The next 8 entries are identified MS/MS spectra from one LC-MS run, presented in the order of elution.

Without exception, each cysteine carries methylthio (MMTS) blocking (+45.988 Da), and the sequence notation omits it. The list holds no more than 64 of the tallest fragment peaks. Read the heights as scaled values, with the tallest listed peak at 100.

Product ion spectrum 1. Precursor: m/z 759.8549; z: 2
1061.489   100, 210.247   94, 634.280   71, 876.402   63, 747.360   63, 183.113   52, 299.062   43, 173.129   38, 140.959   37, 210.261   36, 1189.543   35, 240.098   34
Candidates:
1. VTEQGQELSNEER, 0.90
Monoisotopic mass: 1517.6958 Da; Backbone bonds with an ion: 5 of 12; Source protein: 14-3-3-like protein 1 (par-5, P41932); Residues: 31-43; Precursor neutral mass: 1517.695 Da; Stretches of unproven order: V1-E3, G5-Q6, S9-R13
Ion assignments:
1061.489   100 <y9>, 210.247   94 <?>, 634.280   71 <y5>, 876.402   63 <y7>, 747.360   63 <y6>, 183.113   52 <b2-H2O>, 299.062   43 <?>, 173.129   38 <a2>, 140.959   37 <?>, 210.261   36 <?>, 1189.543   35 <y10>, 240.098   34 <?>

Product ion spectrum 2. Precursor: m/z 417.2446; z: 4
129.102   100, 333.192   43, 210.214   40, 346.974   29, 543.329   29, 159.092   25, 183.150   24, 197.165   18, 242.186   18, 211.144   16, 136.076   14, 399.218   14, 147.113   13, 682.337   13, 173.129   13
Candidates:
1. KIPTEKEPVTPIWK, 0.90
Monoisotopic mass: 1664.9501 Da; Backbone bonds with an ion: 4 of 13; Source protein: Large ribosomal subunit protein eL20 (rpl-18A, O44480); Residues: 19-32; Precursor neutral mass: 1664.949 Da; Stretches of unproven order: K1-I2, P3-T10, P11-I12
Ion assignments:
129.102   100 <y1-H2O>, 333.192   43 <y2>, 210.214   40 <?>, 346.974   29 <?>, 543.329   29 <y4>, 159.092   25 <imm(W)>, 183.150   24 <?>, 197.165   18 <?>, 242.186   18 <b2>, 211.144   16 <?>, 136.076   14 <?>, 399.218   14 <?>, 147.113   13 <y1>, 682.337   13 <internal PTEKEP>, 173.129   13 <?>

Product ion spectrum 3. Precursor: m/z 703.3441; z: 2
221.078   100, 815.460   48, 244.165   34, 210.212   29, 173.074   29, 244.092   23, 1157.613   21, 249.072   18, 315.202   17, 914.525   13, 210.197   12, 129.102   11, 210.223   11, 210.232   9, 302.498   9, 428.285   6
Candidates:
1. CVGGEVGATSALAPK, 0.90
Monoisotopic mass: 1404.6741 Da; Backbone bonds with an ion: 6 of 14; Source protein: Large ribosomal subunit protein uL11 (rpl-12, P61866); Residues: 17-31; Precursor neutral mass: 1404.674 Da; Stretches of unproven order: C1-V2, G3-E5, G7-A11, P14-K15
Ion assignments:
221.078   100 <a2>, 815.460   48 <y9>, 244.165   34 <y2>, 210.212   29 <?>, 173.074   29 <?>, 244.092   23 <internal GGE>, 1157.613   21 <y13>, 249.072   18 <b2>, 315.202   17 <y3>, 914.525   13 <y10>, 210.197   12 <?>, 129.102   11 <y1-H2O>, 210.223   11 <?>, 210.232   9 <?>, 302.498   9 <?>, 428.285   6 <y4>

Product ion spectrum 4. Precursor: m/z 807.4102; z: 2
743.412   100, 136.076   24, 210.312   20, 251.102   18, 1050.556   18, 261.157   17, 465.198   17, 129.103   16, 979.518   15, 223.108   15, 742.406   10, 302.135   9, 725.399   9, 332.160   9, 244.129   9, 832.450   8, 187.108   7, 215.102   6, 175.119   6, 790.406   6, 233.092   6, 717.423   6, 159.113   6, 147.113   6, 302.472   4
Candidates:
1. YSVDVAFDKTNINK, 0.99
Monoisotopic mass: 1612.8097 Da; Backbone bonds with an ion: 8 of 13; Source protein: Large ribosomal subunit protein eL27 (rpl-27, P91914); Residues: 85-98; Precursor neutral mass: 1612.806 Da; Stretches of unproven order: Y1-S2, V3-D4, K9-I12
Ion assignments:
743.412   100 <?>, 136.076   24 <imm(Y)>, 210.312   20 <?>, 251.102   18 <b2>, 1050.556   18 <y9>, 261.157   17 <y2>, 465.198   17 <b4>, 129.103   16 <y1-H2O>, 979.518   15 <y8>, 223.108   15 <a2>, 742.406   10 <?>, 302.135   9 <internal SVD>, 725.399   9 <?>, 332.160   9 <b3-H2O>, 244.129   9 <y2-NH3>, 832.450   8 <y7>, 187.108   7 <internal SV>, 215.102   6 <internal VD>, 175.119   6 <?>, 790.406   6 <?>, 233.092   6 <b2-H2O>, 717.423   6 <y6>, 159.113   6 <internal SV-CO>, 147.113   6 <y1>, 302.472   4 <?>

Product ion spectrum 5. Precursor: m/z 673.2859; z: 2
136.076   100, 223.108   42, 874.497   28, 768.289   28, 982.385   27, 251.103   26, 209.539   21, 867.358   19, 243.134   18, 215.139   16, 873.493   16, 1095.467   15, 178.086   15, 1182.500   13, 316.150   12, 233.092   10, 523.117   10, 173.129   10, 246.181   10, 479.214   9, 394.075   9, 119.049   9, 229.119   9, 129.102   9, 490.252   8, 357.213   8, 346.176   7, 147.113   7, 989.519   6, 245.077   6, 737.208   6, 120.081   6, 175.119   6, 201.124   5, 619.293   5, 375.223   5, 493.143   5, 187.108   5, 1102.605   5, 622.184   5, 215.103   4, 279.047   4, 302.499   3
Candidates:
1. YSLDVCEDEVK, 0.99
Monoisotopic mass: 1344.5578 Da; Backbone bonds with an ion: 10 of 10; Source protein: Glutamate dehydrogenase (gdh-1, Q23621); Residues: 130-140; Precursor neutral mass: 1344.557 Da; Stretches of unproven order: none
Ion assignments:
136.076   100 <imm(Y)>, 223.108   42 <a2>, 874.497   28 <?>, 768.289   28 <y6>, 982.385   27 <y8>, 251.103   26 <b2>, 209.539   21 <?>, 867.358   19 <y7>, 243.134   18 <?>, 215.139   16 <?>, 873.493   16 <?>, 1095.467   15 <y9>, 178.086   15 <?>, 1182.500   13 <y10>, 316.150   12 <internal SLD>, 233.092   10 <b2-H2O>, 523.117   10 <internal CEDE>, 173.129   10 <internal SL-CO>, 246.181   10 <y2>, 479.214   9 <b4>, 394.075   9 <internal CED>, 119.049   9 <?>, 229.119   9 <internal LD>, 129.102   9 <y1-H2O>, 490.252   8 <y4>, 357.213   8 <y3-H2O>, 346.176   7 <b3-H2O>, 147.113   7 <y1>, 989.519   6 <?>, 245.077   6 <internal ED>, 737.208   6 <?>, 120.081   6 <?>, 175.119   6 <?>, 201.124   5 <internal SL>, 619.293   5 <y5>, 375.223   5 <y3>, 493.143   5 <internal DVCE>, 187.108   5 <internal DV-CO>, 1102.605   5 <?>, 622.184   5 <?>, 215.103   4 <internal DV>, 279.047   4 <internal CE>, 302.499   3 <?>

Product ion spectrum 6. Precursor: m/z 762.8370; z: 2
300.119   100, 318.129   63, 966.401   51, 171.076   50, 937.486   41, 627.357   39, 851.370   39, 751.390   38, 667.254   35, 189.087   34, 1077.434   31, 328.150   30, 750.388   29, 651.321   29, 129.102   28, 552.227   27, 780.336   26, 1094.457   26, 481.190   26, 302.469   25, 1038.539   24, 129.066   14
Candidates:
1. TSEIQDALDACNAK, 0.99
Monoisotopic mass: 1523.6596 Da; Backbone bonds with an ion: 9 of 13; Source protein: Myosin-2 (myo-2, P12845); Residues: 1413-1426; Precursor neutral mass: 1523.659 Da; Stretches of unproven order: T1-S2, C11-K14
Ion assignments:
300.119   100 <b3-H2O>, 318.129   63 <b3>, 966.401   51 <y9>, 171.076   50 <b2-H2O>, 937.486   41 <?>, 627.357   39 <?>, 851.370   39 <y8>, 751.390   38 <?>, 667.254   35 <y6>, 189.087   34 <b2>, 1077.434   31 <y10-NH3>, 328.150   30 <?>, 750.388   29 <?>, 651.321   29 <?>, 129.102   28 <y1-H2O>, 552.227   27 <y5>, 780.336   26 <y7>, 1094.457   26 <y10>, 481.190   26 <y4>, 302.469   25 <?>, 1038.539   24 <?>, 129.066   14 <?>

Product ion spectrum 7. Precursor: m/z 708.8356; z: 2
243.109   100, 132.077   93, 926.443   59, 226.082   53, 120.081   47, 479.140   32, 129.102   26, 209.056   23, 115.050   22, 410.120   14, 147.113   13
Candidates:
1. NQFTPCYSVLAK, 0.90
Monoisotopic mass: 1415.6577 Da; Backbone bonds with an ion: 3 of 11; Source protein: Vitellogenin-6 (vit-6, P18948); Residues: 1359-1370; Precursor neutral mass: 1415.657 Da; Stretches of unproven order: N1-Q2, F3-T4, P5-A11
Ion assignments:
243.109   100 <b2>, 132.077   93 <?>, 926.443   59 <y8>, 226.082   53 <b2-NH3>, 120.081   47 <imm(F)>, 479.140   32 <?>, 129.102   26 <y1-H2O>, 209.056   23 <?>, 115.050   22 <?>, 410.120   14 <internal PCY>, 147.113   13 <y1>

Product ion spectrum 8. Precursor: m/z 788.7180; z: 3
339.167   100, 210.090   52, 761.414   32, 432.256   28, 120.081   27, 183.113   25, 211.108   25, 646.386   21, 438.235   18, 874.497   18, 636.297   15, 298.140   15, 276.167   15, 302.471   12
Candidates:
1. (-17.03)-QVQVDTVFAQDEM(+15.99)IDTIGVTR, 0.90
Monoisotopic mass: 2363.1315 Da; Backbone bonds with an ion: 8 of 20; Source protein: Large ribosomal subunit protein uL3 (rpl-3, P50880); Residues: 204-224; Precursor neutral mass: 2363.132 Da; Stretches of unproven order: Q1-V2, D5-M13, T16-I17, G18-V19, T20-R21
Ion assignments:
339.167   100 <b3>, 210.090   52 <?>, 761.414   32 <y7>, 432.256   28 <y4>, 120.081   27 <imm(F)>, 183.113   25 <a2>, 211.108   25 <b2>, 646.386   21 <y6>, 438.235   18 <b4>, 874.497   18 <y8>, 636.297   15 <b6-H2O>, 298.140   15 <?>, 276.167   15 <y2>, 302.471   12 <?>

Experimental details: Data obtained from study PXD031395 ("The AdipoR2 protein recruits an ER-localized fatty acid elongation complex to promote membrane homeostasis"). The study covers Caenorhabditis elegans and Homo sapiens. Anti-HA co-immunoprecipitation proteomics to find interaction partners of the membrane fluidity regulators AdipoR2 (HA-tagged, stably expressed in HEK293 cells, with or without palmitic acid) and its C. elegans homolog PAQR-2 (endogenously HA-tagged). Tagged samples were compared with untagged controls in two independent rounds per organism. Experimental condition: material: whole worms; genotype: HA::PAQR-2 (endogenous tag); extract: anti-HA immunoprecipitate; method: Q Exactive HF, HCD. Enzyme used for proteolysis: trypsin. The peptide ions were fragmented by HCD.